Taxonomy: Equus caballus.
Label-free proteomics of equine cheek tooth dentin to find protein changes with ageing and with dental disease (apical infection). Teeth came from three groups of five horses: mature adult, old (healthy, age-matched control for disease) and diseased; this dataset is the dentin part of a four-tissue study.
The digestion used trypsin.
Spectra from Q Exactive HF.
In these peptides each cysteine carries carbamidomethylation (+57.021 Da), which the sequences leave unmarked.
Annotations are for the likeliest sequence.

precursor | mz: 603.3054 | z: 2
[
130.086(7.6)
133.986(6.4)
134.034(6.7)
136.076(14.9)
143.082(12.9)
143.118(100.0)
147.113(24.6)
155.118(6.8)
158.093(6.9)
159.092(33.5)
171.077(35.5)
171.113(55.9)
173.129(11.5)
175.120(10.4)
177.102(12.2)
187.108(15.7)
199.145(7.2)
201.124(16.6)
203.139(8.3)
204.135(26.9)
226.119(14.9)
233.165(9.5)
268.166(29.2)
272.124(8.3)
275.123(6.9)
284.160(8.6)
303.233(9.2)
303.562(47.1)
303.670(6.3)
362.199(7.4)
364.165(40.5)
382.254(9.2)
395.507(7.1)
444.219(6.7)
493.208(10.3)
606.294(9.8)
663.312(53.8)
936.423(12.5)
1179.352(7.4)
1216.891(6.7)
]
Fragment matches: 147.11 (y1 +K); 204.14 (y2 +G); 364.17 (y3 +C); 493.21 (y4 +E); 606.29 (y5 +L); 663.31 (y6 +G); 936.42 (y8 +SW); 171.11 (b2 +GI); 130.09 (y1-17); 187.11 (y2-17); 143.12 (a2); 159.09 (imm W)
Peptide call: GIVSWGLECGK - 99%
Theoretical neutral mass: 1204.5910 Da
Share of listed intensity explained: 53%
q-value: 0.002
Protein: Factor VII-activating protease (HABP2, A0A5F5PJC3)
Species: Equus caballus
Cleavage: one end was not made by the enzyme